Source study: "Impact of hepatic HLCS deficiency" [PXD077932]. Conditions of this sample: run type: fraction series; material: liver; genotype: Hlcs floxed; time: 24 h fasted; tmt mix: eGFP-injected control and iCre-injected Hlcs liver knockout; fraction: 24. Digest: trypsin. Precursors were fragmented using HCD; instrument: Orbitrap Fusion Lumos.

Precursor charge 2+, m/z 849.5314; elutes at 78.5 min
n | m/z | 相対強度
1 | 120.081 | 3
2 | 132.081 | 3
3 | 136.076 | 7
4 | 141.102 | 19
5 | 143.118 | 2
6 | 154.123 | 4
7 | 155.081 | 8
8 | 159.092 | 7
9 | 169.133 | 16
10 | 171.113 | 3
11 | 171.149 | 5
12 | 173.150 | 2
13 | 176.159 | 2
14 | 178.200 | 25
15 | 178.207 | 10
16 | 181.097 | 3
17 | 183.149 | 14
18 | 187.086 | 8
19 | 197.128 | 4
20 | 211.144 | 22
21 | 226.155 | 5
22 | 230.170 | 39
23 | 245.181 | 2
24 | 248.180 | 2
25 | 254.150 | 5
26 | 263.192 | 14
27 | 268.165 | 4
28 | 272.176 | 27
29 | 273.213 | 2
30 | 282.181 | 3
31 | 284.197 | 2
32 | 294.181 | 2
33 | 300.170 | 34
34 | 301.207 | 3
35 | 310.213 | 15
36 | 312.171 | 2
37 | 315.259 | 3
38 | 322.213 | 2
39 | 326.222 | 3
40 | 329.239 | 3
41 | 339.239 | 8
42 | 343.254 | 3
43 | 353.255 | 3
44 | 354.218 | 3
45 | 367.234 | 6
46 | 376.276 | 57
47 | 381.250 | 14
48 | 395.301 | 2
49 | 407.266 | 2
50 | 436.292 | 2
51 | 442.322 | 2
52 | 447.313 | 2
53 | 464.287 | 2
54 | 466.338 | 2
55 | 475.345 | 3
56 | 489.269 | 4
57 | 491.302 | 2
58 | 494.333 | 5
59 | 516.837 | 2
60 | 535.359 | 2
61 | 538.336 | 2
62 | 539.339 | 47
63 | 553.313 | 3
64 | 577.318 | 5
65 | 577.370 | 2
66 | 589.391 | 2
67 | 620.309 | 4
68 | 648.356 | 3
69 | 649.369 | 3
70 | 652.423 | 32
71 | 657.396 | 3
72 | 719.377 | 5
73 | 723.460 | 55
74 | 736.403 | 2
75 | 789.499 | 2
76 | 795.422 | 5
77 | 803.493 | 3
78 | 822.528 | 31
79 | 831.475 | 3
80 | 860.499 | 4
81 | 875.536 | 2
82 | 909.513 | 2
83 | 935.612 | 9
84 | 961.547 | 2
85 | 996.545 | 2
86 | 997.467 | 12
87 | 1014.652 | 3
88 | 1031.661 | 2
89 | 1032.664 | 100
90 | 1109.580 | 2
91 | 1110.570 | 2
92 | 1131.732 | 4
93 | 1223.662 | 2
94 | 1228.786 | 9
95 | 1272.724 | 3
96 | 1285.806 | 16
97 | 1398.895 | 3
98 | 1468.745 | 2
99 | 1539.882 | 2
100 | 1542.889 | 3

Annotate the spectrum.
376.276 = y1 +K[+229.1629]; 539.339 = y2 +Y; 652.423 = y3 +L; 723.460 = y4 +A; 822.528 = y5 +V; 935.612 = y6 +L; 1032.664 = y7 +P; 516.837 = y7(2+); 1131.732 = y8 +V; 1228.786 = y9 +P; 1285.806 = y10 +G; 1398.895 = y11 +I; 300.170 = b2 +LW; 272.176 = a2; 143.118 = internal IG-28; 155.081 = internal GP; 169.133 = internal PV-28; 171.113 = internal IG; 183.149 = internal PL-28; 197.128 = internal PV; 211.144 = internal PL; 254.150 = internal GPV; 268.165 = internal IGP; 284.197 = internal LVA; 294.181 = internal PVP; 310.213 = internal VPL; 367.234 = internal IGPV; 381.250 = internal PLVA; 407.266 = internal PVPL; 494.333 = internal PLVAL; 577.370 = internal PVPLVA; 657.396 = internal PLVALY; 136.076 = Imm-Y; 159.092 = Imm-W; 230.170 = intact tag

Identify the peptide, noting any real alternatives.
LWIGPVPLVALYK[+229.1629] - 99%

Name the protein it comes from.
Cytochrome P450 4V2 (Cyp4v2, Q9DBW0), residues 92 to 104; the same sequence is also encoded elsewhere (other genes: 1).

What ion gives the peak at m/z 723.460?
The ion observed at m/z 723.460 is y4. It represents the last 4 residues (ALYK), charge 1+.

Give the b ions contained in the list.
b2.